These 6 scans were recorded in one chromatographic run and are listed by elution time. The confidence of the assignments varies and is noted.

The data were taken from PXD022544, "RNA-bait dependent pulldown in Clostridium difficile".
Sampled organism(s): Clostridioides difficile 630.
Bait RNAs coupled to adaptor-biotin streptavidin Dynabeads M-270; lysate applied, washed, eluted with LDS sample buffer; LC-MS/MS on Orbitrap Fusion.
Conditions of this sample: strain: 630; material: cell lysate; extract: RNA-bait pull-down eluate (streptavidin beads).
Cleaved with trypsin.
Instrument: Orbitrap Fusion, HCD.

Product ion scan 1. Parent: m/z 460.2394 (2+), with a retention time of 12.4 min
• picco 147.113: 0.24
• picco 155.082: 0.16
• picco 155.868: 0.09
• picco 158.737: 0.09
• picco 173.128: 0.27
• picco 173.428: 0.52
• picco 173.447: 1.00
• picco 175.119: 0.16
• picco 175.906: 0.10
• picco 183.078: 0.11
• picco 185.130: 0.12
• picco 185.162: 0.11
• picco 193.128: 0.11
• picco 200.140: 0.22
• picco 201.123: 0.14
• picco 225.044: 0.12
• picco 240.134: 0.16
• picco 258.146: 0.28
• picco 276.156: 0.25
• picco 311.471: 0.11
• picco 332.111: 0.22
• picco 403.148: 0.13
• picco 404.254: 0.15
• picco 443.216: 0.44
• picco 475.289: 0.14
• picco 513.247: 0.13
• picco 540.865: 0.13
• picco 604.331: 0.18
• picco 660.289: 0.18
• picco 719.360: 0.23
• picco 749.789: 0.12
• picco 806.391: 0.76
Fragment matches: 147.113 y1 +K, 276.156 y2 +E, 404.254 y3 +K, 475.289 y4 +A, 604.331 y5 +E, 719.360 y6 +D, 806.391 y7 +S, 201.123 b2 +IS, 258.146 y2-H2O, 173.128 a2, 332.111 internal SDE, 403.148 internal SDEA
Possible identities:
- ISDEAKEK [0.99]
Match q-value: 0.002
Organism: Clostridioides difficile
Observed mass: 918.464 Da

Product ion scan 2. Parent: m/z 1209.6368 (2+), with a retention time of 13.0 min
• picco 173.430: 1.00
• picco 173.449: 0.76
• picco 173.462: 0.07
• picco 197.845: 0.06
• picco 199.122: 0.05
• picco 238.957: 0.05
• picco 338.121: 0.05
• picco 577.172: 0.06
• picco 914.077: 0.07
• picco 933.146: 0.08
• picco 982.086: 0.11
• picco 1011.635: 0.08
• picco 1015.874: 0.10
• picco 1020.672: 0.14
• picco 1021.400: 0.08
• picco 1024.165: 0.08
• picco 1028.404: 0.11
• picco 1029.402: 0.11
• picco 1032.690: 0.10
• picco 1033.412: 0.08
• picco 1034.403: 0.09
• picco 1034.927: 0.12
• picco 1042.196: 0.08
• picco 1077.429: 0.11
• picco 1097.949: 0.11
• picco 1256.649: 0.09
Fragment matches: no ion series assigned
Possible identities: not identified
Observed mass: 2417.259 Da

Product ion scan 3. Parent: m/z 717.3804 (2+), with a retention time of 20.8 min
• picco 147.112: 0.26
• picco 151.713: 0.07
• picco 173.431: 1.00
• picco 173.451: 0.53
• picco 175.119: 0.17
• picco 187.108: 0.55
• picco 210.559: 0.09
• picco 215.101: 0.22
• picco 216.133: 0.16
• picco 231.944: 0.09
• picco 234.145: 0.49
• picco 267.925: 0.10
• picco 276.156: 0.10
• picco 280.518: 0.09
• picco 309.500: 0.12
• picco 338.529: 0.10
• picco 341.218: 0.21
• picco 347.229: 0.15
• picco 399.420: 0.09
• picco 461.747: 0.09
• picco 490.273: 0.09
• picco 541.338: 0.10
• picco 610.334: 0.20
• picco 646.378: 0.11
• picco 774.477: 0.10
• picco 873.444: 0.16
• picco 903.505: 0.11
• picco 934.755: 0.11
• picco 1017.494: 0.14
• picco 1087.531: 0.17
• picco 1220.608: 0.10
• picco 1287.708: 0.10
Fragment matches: 147.112 y1 +K, 234.145 y2 +S, 347.229 y3 +I, 646.378 y6 +EVA, 774.477 y7 +K, 903.505 y8 +E, 610.334 y11++ +TNT, 215.101 b2 +DV, 1087.531 b10, 216.133 y2-H2O, 187.108 a2
Possible identities:
- DVTNTEKEVAISK [0.95]
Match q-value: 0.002
Organism: Clostridioides difficile
Observed mass: 1432.746 Da

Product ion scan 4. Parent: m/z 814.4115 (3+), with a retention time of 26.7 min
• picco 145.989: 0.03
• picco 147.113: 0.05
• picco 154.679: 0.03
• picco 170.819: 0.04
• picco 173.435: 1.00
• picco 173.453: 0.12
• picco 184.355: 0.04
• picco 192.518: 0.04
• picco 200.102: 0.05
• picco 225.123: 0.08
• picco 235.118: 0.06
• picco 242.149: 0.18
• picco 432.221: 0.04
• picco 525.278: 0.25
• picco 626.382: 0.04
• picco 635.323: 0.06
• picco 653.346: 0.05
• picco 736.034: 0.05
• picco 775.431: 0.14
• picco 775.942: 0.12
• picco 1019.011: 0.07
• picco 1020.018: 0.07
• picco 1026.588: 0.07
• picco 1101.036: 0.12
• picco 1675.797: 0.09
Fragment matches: 147.113 y1 +K, 525.278 y5, 775.431 y14++, 1019.011 y18++, 242.149 b2 +IQ, 635.323 y6-H2O, 225.123 b2-NH3
Possible identities:
- IQYDEQDPFRGNIIVQPHGSK [0.90]
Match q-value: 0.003
Organism: Clostridioides difficile
Observed mass: 2440.213 Da

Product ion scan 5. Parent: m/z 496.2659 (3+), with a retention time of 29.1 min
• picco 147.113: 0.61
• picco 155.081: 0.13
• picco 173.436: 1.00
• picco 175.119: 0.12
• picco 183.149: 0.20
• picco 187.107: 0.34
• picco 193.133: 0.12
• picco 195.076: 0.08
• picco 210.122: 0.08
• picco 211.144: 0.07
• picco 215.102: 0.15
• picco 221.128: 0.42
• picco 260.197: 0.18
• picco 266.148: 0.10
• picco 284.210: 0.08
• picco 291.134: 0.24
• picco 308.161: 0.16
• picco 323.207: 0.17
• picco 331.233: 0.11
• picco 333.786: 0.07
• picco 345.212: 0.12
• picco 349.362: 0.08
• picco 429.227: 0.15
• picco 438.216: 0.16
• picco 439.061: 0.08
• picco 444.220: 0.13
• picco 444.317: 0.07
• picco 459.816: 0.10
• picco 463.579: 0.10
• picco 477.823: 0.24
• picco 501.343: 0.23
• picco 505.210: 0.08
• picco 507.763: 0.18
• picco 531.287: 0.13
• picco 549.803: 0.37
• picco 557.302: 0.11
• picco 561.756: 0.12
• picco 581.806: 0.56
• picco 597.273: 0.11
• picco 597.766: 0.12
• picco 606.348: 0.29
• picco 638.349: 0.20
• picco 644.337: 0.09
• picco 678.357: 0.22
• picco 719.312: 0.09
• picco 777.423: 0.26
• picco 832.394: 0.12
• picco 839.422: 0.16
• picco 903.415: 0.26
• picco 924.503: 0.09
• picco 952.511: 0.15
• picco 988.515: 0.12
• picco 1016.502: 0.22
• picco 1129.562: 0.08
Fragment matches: 147.113 y1 +K, 260.197 y2 +L, 331.233 y3 +A, 444.317 y4 +L, 501.343 y5 +G, 581.806 y10++, 638.349 y11++ +L, 839.422 b7, 549.803 y10-CH4SO++, 606.348 y11-CH4SO++, 678.357 y12-NH3++, 195.076 b2-NH3, 308.161 b3-NH3
Possible identities:
- NPLGDRWM[+15.9949]GLALK [0.99]
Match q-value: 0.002
Organism: Clostridioides difficile
Observed mass: 1485.776 Da

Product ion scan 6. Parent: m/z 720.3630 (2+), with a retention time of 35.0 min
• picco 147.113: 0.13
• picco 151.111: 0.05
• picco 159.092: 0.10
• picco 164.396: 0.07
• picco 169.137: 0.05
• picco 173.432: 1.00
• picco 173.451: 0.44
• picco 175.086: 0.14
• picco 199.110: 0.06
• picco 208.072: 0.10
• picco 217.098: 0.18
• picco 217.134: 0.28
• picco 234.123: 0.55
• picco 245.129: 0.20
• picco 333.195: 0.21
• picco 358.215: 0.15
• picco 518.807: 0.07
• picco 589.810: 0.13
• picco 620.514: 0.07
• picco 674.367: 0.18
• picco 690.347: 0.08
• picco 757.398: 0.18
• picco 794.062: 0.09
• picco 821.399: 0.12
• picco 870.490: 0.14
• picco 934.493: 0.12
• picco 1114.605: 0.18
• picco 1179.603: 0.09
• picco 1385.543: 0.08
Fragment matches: 147.113 y1 +K, 333.195 y2 +W, 674.367 y6, 821.399 y7 +M[+15.9949], 934.493 y8 +L, 589.810 y10++ +PF, 870.490 y8-CH4SO, 234.123 a2, 358.215 internal PFL, 159.092 imm W
Possible identities:
- NFPFLM[+15.9949]GQGVWK [0.90]
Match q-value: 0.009
Organism: Clostridioides difficile
Observed mass: 1438.711 Da